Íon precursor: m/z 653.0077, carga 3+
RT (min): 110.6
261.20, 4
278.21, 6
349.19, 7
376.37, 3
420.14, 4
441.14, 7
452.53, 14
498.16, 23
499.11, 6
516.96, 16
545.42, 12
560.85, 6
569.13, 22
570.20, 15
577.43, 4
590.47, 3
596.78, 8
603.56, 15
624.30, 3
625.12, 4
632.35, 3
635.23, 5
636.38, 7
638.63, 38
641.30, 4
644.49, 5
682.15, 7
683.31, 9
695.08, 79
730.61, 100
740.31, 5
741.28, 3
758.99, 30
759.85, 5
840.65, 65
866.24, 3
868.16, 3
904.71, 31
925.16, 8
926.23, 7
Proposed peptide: [TMT6plex]-GALVLGYEGWLAGYQM (confidence 90%)
Elemental formula: C89[13C]4H138N19[15N]O24S
Monoisotopic mass: 1956.0018 Da
Taxon: Mus musculus
Measured neutral mass: 1956.001 Da
Peptide ends: one end was not made by the enzyme
Explained peaks:
261.20, 4 <unassigned>
278.21, 6 <unassigned>
349.19, 7 <unassigned>
376.37, 3 <unassigned>
420.14, 4 <unassigned>
441.14, 7 <y3>
452.53, 14 <unassigned>
498.16, 23 <y4>
499.11, 6 <y4 M+1>
516.96, 16 <b8 2+>
545.42, 12 <b9 2+>
560.85, 6 <unassigned>
569.13, 22 <y5>
570.20, 15 <unassigned>
577.43, 4 <unassigned>
590.47, 3 <unassigned>
596.78, 8 <unassigned>
603.56, 15 <unassigned>
624.30, 3 <unassigned>
625.12, 4 <unassigned>
632.35, 3 <unassigned>
635.23, 5 <unassigned>
636.38, 7 <unassigned>
638.63, 38 <b10 2+>
641.30, 4 <unassigned>
644.49, 5 <unassigned>
682.15, 7 <y6>
683.31, 9 <b5>
695.08, 79 <b11 2+>
730.61, 100 <b12 2+>
740.31, 5 <b6>
741.28, 3 <b6 M+1>
758.99, 30 <b13 2+>
759.85, 5 <unassigned>
840.65, 65 <b14 2+>
866.24, 3 <unassigned>
868.16, 3 <y7>
904.71, 31 <b15 2+>
925.16, 8 <y8>
926.23, 7 <unassigned>

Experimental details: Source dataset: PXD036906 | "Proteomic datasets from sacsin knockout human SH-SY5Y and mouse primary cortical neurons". The specimen is from Mus musculus. Peptides were produced with trypsin as the protease. The fragmentation method was CID. Expect fragment mass errors of up to 0.5 m/z.